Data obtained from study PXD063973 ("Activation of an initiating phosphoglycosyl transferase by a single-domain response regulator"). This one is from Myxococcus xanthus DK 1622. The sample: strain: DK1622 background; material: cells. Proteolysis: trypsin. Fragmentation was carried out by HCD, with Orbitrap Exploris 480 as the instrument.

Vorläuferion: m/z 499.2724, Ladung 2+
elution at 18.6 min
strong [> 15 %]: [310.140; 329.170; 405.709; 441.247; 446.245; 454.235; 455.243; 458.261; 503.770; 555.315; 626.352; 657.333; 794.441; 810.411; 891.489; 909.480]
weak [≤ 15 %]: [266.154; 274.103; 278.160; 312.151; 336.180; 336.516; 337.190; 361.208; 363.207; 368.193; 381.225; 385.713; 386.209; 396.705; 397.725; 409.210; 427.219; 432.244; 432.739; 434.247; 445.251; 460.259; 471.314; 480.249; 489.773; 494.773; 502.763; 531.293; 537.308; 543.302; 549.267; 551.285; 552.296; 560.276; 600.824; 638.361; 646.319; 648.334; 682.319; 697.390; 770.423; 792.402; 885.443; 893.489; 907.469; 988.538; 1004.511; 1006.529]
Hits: none found
Neutral mass: 996.530 Da